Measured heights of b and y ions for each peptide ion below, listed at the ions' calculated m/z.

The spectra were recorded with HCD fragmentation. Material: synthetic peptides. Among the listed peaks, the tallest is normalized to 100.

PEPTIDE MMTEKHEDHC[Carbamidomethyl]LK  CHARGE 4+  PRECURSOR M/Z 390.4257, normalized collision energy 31
BEGIN PEAKS
#1 147.113:56 (y1)
#2 260.197:22 (y2)
#3 263.088:8 (b2)
#4 279.147:23 (y4²⁺)
#5 313.476:15 (y7³⁺)
#6 336.660:13 (y5²⁺)
#7 401.182:5 (y6²⁺)
#8 420.228:51 (y3)
#9 432.872:30 (y10³⁺)
#10 469.711:93 (y7²⁺)
#11 476.552:18 (y11³⁺)
#12 533.759:45 (y8²⁺)
#13 557.286:56 (y4)
#14 598.280:32 (y9²⁺)
#15 621.273:7 (b5)
#16 648.804:100 (y10²⁺)
#17 672.313:32 (y5)
#18 801.356:45 (y6)
#19 938.415:50 (y7)
#20 1066.510:8 (y8)
END PEAKS

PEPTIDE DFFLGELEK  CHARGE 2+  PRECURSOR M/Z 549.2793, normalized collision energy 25
BEGIN PEAKS
#1 147.113:5 (y1)
#2 263.103:93 (b2)
#3 276.155:5 (y2)
#4 344.697:1 (y6²⁺)
#5 389.239:6 (y3)
#6 410.171:52 (b3)
#7 418.232:21 (y7²⁺)
#8 491.766:3 (y8²⁺)
#9 518.282:4 (y4)
#10 523.255:5 (b4)
#11 575.304:95 (y5)
#12 580.277:1 (b5)
#13 688.388:73 (y6)
#14 709.319:1 (b6)
#15 822.403:1 (b7)
#16 835.456:100 (y7)
#17 951.446:1 (b8)
#18 982.524:1 (y8)
END PEAKS

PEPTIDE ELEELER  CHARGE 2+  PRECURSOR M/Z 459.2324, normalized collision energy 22
BEGIN PEAKS
#1 175.119:38 (y1)
#2 243.134:30 (b2)
#3 273.648:1 (y4²⁺)
#4 304.162:86 (y2)
#5 338.169:18 (y5²⁺)
#6 372.177:6 (b3)
#7 394.711:8 (y6²⁺)
#8 417.246:100 (y3)
#9 501.219:2 (b4)
#10 546.288:96 (y4)
#11 614.303:1 (b5)
#12 675.331:94 (y5)
#13 788.415:3 (y6)
END PEAKS

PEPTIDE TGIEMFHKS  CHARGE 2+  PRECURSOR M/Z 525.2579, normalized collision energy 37
BEGIN PEAKS
#1 106.050:13 (y1)
#2 159.076:68 (b2)
#3 234.145:66 (y2)
#4 272.160:26 (b3)
#5 371.204:99 (y3)
#6 401.203:12 (b4)
#7 446.223:5 (y7²⁺)
#8 474.734:8 (y8²⁺)
#9 518.272:34 (y4)
#10 649.313:52 (y5)
#11 778.355:100 (y6)
#12 891.439:16 (y7)
#13 948.461:21 (y8)
END PEAKS

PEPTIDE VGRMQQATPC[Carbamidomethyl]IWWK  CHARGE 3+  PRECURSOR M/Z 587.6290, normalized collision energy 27
BEGIN PEAKS
#1 147.113:15 (y1)
#2 286.652:4 (b5²⁺)
#3 333.192:7 (y2)
#4 350.682:13 (b6²⁺)
#5 386.200:16 (b7²⁺)
#6 436.724:18 (b8²⁺)
#7 444.239:4 (b4)
#8 445.223:41 (y6²⁺)
#9 495.747:5 (y7²⁺)
#10 519.271:11 (y3)
#11 572.297:11 (b5)
#12 632.355:7 (y4)
#13 700.356:6 (b6)
#14 771.393:17 (b7)
#15 792.386:11 (y5)
#16 872.441:21 (b8)
#17 889.439:100 (y6)
#18 990.487:13 (y7)
#19 1061.524:8 (y8)
END PEAKS

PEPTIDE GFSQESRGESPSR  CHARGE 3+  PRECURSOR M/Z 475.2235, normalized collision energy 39
BEGIN PEAKS
#1 175.119:41 (y1)
#2 205.097:14 (b2)
#3 359.204:12 (y3)
#4 438.220:34 (y8²⁺)
#5 446.236:13 (y4)
#6 502.741:29 (y9²⁺)
#7 566.771:24 (y10²⁺)
#8 610.287:100 (y11²⁺)
#9 632.300:17 (y6)
END PEAKS

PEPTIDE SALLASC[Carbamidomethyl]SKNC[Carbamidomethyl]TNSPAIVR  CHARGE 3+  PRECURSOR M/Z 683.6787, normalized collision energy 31
BEGIN PEAKS
#1 159.076:26 (b2)
#2 175.119:20 (y1)
#3 272.160:81 (b3)
#4 274.187:7 (y2)
#5 278.184:10 (y5²⁺)
#6 385.245:16 (b4)
#7 456.282:6 (b5)
#8 458.309:7 (y4)
#9 555.361:32 (y5)
#10 630.330:9 (y11²⁺)
#11 642.393:19 (y6)
#12 673.846:17 (y12²⁺)
#13 753.861:24 (y13²⁺)
#14 756.436:18 (y7)
#15 797.377:58 (y14²⁺)
#16 832.896:100 (y15²⁺)
#17 857.484:16 (y8)
#18 889.438:41 (y16²⁺)
#19 945.980:11 (y17²⁺)
#20 1017.515:6 (y9)
#21 1131.557:15 (y10)
END PEAKS

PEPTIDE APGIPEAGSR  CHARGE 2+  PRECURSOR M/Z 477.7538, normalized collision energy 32
BEGIN PEAKS
#1 169.097:6 (b2)
#2 175.119:2 (y1)
#3 226.119:22 (b3)
#4 308.656:9 (y6²⁺)
#5 319.172:1 (y3)
#6 339.203:8 (b4)
#7 365.198:1 (y7²⁺)
#8 390.210:9 (y4)
#9 442.235:6 (y9²⁺)
#10 519.252:2 (y5)
#11 616.305:100 (y6)
#12 729.389:2 (y7)
#13 786.410:15 (y8)
#14 883.463:2 (y9)
END PEAKS

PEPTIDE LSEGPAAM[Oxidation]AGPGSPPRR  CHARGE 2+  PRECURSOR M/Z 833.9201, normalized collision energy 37
BEGIN PEAKS
#1 175.119:100 (y1)
#2 201.123:25 (b2)
#3 387.187:11 (b4)
#4 447.749:16 (y9²⁺)
#5 525.326:46 (y4)
#6 555.277:9 (b6)
#7 626.314:14 (b7)
#8 640.830:10 (y13²⁺)
#9 669.341:43 (y14²⁺)
#10 766.432:36 (y7)
#11 777.378:13 (y16²⁺)
#12 823.453:29 (y8)
#13 894.490:37 (y9)
END PEAKS

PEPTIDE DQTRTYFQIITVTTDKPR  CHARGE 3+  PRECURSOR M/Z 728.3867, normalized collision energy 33
BEGIN PEAKS
#1 175.119:11 (y1)
#2 244.093:7 (b2)
#3 272.172:15 (y2)
#4 345.140:3 (b3)
#5 359.198:9 (y6²⁺)
#6 383.180:3 (b6²⁺)
#7 400.267:44 (y3)
#8 408.732:5 (y7²⁺)
#9 456.714:9 (b7²⁺)
#10 459.256:9 (y8²⁺)
#11 501.242:4 (b4)
#12 515.294:11 (y4)
#13 515.798:5 (y9²⁺)
#14 520.743:27 (b8²⁺)
#15 577.285:11 (b9²⁺)
#16 602.289:4 (b5)
#17 616.341:21 (y5)
#18 684.351:6 (b11²⁺)
#19 717.389:61 (y6)
#20 765.353:24 (b6)
#21 816.457:35 (y7)
#22 912.421:31 (b7)
#23 917.505:100 (y8)
#24 970.534:2 (y16²⁺)
#25 1030.589:41 (y9)
#26 1040.480:78 (b8)
#27 1143.673:9 (y10)
#28 1153.564:41 (b9)
#29 1266.648:9 (b10)
#30 1367.695:5 (b11)
END PEAKS

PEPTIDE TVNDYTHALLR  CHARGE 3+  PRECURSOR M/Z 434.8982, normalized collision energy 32
BEGIN PEAKS
#1 175.119:39 (y1)
#2 201.123:32 (b2)
#3 288.203:15 (y2)
#4 305.195:66 (y5²⁺)
#5 315.166:1 (b3)
#6 355.719:31 (y6²⁺)
#7 401.287:33 (y3)
#8 437.251:25 (y7²⁺)
#9 472.324:96 (y4)
#10 494.764:28 (y8²⁺)
#11 551.786:43 (y9²⁺)
#12 601.320:4 (y10²⁺)
#13 609.383:100 (y5)
#14 710.431:86 (y6)
#15 873.494:30 (y7)
#16 988.521:12 (y8)
#17 1102.564:2 (y9)
END PEAKS

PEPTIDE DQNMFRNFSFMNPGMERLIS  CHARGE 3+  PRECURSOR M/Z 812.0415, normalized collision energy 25
BEGIN PEAKS
#1 106.050:7 (y1)
#2 219.134:10 (y2)
#3 244.093:15 (b2)
#4 358.136:7 (b3)
#5 451.742:75 (y8²⁺)
#6 488.319:6 (y4)
#7 508.763:10 (y9²⁺)
#8 570.748:18 (b9²⁺)
#9 644.282:16 (b10²⁺)
#10 709.803:12 (b11²⁺)
#11 748.402:6 (y6)
#12 766.824:18 (b12²⁺)
#13 805.424:26 (y7)
#14 902.476:100 (y8)
#15 973.474:7 (y16²⁺)
#16 1016.519:28 (y9)
#17 1096.016:15 (y18²⁺)
#18 1108.495:17 (b18²⁺)
#19 1140.489:12 (b9)
#20 1287.557:11 (b10)
END PEAKS

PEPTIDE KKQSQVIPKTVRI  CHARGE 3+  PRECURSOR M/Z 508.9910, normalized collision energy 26
BEGIN PEAKS
#1 129.102:31 (b2²⁺)
#2 132.102:1 (y1)
#3 257.197:7 (b2)
#4 308.711:1 (y5²⁺)
#5 350.211:17 (b6²⁺)
#6 357.237:58 (y6²⁺)
#7 385.256:2 (b3)
#8 387.271:1 (y3)
#9 406.753:29 (b7²⁺)
#10 413.779:6 (y7²⁺)
#11 455.279:2 (b8²⁺)
#12 472.288:1 (b4)
#13 488.319:14 (y4)
#14 519.327:2 (b9²⁺)
#15 569.851:1 (b10²⁺)
#16 570.859:8 (y10²⁺)
#17 616.414:7 (y5)
#18 634.888:31 (y11²⁺)
#19 698.935:44 (y12²⁺)
#20 713.467:100 (y6)
#21 812.499:19 (b7)
#22 826.551:4 (y7)
#23 925.619:1 (y8)
#24 1140.710:1 (y10)
END PEAKS